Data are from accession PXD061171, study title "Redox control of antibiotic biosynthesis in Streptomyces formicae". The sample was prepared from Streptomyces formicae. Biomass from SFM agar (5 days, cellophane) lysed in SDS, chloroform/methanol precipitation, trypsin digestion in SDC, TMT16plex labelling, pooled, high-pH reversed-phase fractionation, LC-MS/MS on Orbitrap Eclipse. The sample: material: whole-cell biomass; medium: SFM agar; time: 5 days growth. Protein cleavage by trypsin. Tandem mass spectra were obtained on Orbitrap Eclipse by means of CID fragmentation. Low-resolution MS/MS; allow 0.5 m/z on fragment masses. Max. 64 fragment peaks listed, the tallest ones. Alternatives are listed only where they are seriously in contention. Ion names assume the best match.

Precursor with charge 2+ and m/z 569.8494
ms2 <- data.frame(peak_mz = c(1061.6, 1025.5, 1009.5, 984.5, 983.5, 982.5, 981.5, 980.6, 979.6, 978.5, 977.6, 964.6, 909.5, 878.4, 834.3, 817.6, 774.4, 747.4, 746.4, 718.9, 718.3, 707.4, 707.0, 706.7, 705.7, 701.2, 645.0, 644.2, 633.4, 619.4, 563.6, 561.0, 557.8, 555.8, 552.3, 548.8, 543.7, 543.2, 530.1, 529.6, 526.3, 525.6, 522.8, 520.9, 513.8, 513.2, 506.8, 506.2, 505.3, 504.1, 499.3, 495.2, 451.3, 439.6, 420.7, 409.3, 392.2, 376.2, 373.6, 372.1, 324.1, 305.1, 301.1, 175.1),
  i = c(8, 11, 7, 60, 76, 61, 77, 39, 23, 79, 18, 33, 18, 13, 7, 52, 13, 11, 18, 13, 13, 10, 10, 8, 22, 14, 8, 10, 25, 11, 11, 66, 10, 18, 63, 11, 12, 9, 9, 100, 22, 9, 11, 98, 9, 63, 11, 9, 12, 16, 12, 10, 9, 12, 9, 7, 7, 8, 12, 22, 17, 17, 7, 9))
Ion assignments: 175.1 (y1) | 392.2 (b1) | 633.4 (b3) | 746.4 (b4) | 817.6 (b5) | 964.6 (b6) | 305.1 (y2-NH3) | 376.2 (y3-NH3) | 561.0 (parent-H2O^2)
Best candidate: [TMTpro]-SLQLAFR [very likely]
Mods: a TMTpro tag on the N-terminus | Molecular formula: C46[13C]7H88N12[15N]2O13 | Intensity explained: 16% | Bond coverage: 5 of 6 | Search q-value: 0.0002 | Order not shown by the fragments: L2-Q3